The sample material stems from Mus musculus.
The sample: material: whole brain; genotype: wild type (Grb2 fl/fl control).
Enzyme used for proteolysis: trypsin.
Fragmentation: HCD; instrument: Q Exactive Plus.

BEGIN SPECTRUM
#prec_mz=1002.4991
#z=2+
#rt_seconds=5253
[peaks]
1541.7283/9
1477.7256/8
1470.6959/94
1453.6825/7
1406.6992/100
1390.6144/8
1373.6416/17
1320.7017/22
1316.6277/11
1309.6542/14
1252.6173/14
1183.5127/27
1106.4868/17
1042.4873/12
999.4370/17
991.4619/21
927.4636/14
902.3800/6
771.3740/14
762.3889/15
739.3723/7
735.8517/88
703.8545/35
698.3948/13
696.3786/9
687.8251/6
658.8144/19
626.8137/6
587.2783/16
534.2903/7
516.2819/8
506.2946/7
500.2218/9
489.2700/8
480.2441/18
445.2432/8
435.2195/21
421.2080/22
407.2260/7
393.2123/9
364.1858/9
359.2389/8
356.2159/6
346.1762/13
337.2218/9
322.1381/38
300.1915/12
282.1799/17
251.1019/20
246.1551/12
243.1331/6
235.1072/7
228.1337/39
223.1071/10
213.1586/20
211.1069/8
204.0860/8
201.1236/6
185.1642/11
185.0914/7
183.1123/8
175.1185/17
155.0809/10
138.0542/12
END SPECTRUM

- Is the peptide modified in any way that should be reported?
  Yes (oxidation on M13).

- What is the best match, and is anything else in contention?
  VLSYAPGPLDNDM(+15.99)QQLAR
Conf.: 99%

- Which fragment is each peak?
  175.1185 → y1
185.1642 → a2
213.1586 → b2
246.1551 → y2
282.1799 → b3-H2O
300.1915 → b3
322.1381 → int SYA
346.1762 → int LSY-H2O
359.2389 → y3
364.1858 → int LSY
435.2195 → int LSYA
445.2432 → b4-H2O
480.2441 → int PGPLD
506.2946 → a5
516.2819 → b5-H2O
534.2903 → b5
626.8137 → y11-CH4SO 2+
658.8144 → y11 2+
698.3948 → y6-CH4SO
703.8545 → y13-CH4SO 2+
735.8517 → y13 2+
739.3723 → y14-CH4SO 2+
762.3889 → y6
771.3740 → y14 2+
927.4636 → y8-CH4SO
991.4619 → y8
1042.4873 → y9-CH4SO
1106.4868 → y9
1252.6173 → y11-CH4SO
1316.6277 → y11
1373.6416 → y12
1406.6992 → y13-CH4SO
1453.6825 → b14-CH4SO
1470.6959 → y13
1477.7256 → y14-CH4SO
1541.7283 → y14

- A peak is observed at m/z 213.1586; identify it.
  The ion b2 gives the peak at m/z 213.1586; it corresponds to the first 2 residues (VL), charge 1+.

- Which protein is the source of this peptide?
  Sepiapterin reductase (Spr, Q64105), residues 194 to 211.

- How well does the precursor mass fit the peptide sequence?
  Against the calculated m/z of 1002.4964, the error is +2.7 ppm.